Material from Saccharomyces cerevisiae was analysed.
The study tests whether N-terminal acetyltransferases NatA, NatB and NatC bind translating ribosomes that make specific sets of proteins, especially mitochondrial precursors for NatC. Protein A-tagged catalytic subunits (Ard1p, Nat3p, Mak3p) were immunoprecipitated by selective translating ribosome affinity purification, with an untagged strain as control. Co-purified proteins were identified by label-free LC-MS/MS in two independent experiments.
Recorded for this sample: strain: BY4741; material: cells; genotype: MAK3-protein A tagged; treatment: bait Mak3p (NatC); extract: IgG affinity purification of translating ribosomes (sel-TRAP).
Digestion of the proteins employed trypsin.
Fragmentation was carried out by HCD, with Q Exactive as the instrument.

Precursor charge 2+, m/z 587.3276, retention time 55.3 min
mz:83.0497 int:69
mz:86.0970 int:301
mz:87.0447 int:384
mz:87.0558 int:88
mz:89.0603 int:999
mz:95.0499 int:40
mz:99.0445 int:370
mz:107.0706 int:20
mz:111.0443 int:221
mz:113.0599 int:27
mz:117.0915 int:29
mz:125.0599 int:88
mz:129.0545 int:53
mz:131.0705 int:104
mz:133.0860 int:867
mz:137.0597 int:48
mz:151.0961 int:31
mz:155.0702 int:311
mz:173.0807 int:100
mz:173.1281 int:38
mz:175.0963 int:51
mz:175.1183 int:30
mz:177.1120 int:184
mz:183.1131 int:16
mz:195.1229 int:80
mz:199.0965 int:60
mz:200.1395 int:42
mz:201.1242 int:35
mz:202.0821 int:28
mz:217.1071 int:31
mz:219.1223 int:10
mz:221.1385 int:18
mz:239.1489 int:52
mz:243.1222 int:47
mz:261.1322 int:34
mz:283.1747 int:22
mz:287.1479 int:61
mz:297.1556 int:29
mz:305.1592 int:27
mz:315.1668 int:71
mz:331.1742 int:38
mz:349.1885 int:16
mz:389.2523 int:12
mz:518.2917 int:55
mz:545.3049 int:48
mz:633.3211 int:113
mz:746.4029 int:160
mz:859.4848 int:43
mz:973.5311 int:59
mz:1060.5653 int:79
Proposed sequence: ISNLLDELTR, 0.99
PTMs: none
Monoisotopic mass: 1172.6401 Da
Share of listed intensity explained: 20%
Cleavages seen: 8 of 9
Measured neutral mass: 1172.641 Da
Labelled peaks: 86.0970 [Imm-L/I], 746.4029 [y6], 633.3211 [y5], 87.0558 [Imm-N], 1060.5653 [y9], 315.1668 [b3], 973.5311 [y8], 518.2917 [y4], 859.4848 [y7], 173.1281 [a2], 201.1242 [b2], 175.1183 [y1], 297.1556 [b3-H2O], 183.1131 [b2-H2O], 389.2523 [y3]